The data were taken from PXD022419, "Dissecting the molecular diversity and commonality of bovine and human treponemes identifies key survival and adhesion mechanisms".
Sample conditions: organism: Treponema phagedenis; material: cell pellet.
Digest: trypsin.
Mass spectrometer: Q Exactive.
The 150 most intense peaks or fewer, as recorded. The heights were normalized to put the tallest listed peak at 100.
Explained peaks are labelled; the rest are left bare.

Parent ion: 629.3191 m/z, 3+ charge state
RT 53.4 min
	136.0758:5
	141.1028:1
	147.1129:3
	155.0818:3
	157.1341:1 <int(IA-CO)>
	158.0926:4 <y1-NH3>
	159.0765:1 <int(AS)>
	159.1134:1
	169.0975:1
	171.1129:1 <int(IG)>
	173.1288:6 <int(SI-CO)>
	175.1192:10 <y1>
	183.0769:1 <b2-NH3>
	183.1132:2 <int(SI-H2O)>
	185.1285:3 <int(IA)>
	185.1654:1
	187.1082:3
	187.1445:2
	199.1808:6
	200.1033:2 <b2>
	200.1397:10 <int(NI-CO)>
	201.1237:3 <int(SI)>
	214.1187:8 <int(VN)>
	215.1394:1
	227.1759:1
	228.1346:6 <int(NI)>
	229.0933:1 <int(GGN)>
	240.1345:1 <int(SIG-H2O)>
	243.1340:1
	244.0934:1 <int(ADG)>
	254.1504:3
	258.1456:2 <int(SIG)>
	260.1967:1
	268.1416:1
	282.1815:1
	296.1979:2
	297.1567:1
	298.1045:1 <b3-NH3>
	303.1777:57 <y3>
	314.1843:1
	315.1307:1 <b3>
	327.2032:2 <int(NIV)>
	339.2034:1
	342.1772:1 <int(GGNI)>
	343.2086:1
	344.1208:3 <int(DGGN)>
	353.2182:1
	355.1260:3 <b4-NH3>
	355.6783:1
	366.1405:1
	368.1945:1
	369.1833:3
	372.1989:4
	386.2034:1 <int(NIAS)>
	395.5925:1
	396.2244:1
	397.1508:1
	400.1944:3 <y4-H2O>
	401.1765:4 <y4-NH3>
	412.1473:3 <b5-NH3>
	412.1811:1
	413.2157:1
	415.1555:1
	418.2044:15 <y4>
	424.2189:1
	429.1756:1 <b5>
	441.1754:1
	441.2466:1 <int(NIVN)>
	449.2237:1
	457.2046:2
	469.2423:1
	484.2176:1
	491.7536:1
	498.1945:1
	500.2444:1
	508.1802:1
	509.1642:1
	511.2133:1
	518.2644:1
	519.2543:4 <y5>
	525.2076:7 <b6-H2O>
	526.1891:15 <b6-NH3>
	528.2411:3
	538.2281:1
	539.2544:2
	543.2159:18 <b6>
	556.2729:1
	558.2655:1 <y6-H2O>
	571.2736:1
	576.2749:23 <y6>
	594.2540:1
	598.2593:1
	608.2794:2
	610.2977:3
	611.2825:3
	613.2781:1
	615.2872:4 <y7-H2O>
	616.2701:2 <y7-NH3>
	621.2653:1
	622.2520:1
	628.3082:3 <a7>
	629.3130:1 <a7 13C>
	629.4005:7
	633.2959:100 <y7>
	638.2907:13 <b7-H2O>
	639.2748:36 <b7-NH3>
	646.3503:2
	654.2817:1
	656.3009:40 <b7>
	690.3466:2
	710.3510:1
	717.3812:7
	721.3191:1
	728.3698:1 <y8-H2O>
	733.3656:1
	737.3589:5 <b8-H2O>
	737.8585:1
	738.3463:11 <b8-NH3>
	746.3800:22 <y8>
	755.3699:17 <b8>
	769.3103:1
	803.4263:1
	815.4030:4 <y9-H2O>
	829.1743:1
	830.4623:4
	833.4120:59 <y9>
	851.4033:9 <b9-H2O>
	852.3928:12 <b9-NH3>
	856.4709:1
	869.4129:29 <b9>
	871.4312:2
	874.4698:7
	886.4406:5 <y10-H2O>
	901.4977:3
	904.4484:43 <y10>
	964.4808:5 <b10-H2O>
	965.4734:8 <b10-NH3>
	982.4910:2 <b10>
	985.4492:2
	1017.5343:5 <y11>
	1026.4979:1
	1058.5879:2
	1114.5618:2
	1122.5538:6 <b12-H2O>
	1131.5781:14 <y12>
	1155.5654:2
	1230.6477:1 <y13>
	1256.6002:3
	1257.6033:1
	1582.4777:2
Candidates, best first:
* QADGGNIVNIASIGGTN(+0.98)GAR (prob. 99%)
Precursor error: +3.4 ppm; Backbone bonds with an ion: 16 of 19; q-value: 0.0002; Source protein: Oxidoreductase, short chain dehydrogenase/reductase family protein (FUT82_04375, A0A0B7GW07); Protein positions: 132-151; Neutral mass: 1884.935 Da